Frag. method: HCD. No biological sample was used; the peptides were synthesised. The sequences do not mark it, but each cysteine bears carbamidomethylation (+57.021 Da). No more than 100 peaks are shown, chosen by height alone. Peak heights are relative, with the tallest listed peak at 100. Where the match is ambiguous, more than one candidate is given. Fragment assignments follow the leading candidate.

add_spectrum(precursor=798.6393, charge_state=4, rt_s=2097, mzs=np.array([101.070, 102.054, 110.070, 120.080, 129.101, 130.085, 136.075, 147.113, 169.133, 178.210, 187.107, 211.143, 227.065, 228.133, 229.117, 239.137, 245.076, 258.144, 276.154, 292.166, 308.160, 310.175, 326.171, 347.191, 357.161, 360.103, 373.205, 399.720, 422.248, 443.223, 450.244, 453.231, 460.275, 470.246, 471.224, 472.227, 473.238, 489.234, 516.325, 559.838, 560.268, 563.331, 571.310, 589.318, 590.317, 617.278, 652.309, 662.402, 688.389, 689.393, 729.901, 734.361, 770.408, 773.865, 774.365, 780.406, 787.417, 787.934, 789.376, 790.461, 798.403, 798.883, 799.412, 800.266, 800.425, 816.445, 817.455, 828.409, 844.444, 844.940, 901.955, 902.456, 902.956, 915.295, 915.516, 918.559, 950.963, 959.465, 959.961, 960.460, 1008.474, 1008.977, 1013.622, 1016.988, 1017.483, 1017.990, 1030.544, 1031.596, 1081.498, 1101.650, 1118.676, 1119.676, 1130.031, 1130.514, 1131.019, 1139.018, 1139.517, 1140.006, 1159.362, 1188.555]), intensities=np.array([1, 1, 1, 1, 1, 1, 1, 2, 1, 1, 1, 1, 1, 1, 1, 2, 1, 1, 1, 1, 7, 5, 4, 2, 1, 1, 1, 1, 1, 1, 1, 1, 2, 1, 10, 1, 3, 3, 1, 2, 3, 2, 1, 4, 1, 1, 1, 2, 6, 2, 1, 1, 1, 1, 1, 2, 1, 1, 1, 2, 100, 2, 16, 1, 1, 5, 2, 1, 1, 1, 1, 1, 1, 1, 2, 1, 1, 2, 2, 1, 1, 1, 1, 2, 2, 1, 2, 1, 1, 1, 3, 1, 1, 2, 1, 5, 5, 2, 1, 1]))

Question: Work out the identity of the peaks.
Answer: Q immonium (101.070); E immonium (102.054); H immonium (110.070); y1-H2O (129.101); y1-NH3 (130.085); y1 (147.113); int. DE-H2O (227.065); int. VQ (228.133); int. VE (229.117); int. DE (245.076); y2-H2O (258.144); y2 (276.154); y3 (347.191); int. DDE (360.103); y7-H2O²⁺ (399.720); b4 (450.244); y4 (460.275); b9²⁺ (516.325); b10²⁺ (559.838); b5 (563.331); y5-H2O (571.310); y5 (589.318); y5 isotope (590.317); b6 (662.402); y6 (688.389); y6 isotope (689.393); b13²⁺ (729.901); b14²⁺ (787.417); b7 (790.461); y7 (816.445); y7 isotope (817.455); b15²⁺ (844.444); b15²⁺ isotope (844.940); b16²⁺ (901.955); b16²⁺ isotope (902.456); b16²⁺ 2nd isotope (902.956); y8 (915.516); b8 (918.559); b17-NH3²⁺ (950.963); b17²⁺ (959.465); b17²⁺ isotope (959.961); b17²⁺ 2nd isotope (960.460); b18-NH3²⁺ (1008.474); b18-NH3²⁺ isotope (1008.977); b9-H2O (1013.622); b18²⁺ (1016.988); b18²⁺ isotope (1017.483); b18²⁺ 2nd isotope (1017.990); y9 (1030.544); b19²⁺ (1081.498); b10-NH3 (1101.650); b10 (1118.676); b10 isotope (1119.676); b20-H2O²⁺ (1130.031); b20-NH3²⁺ (1130.514); b20-NH3²⁺ isotope (1131.019); b20²⁺ (1139.018); b20²⁺ isotope (1139.517); b21²⁺ (1188.555)

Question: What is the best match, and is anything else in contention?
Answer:
1. LAQHLVQKLSPENDNDDDEDVQVELAEK (prob. 0.99)

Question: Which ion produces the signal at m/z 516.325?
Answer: m/z 516.325 is identified as b9²⁺, representing the first 9 residues (LAQHLVQKL), charge 2+.

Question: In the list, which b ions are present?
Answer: b4, b5, b6, b7, b8, b9, b10, b13, b14, b15, b16, b17, b18, b19, b20 and b21.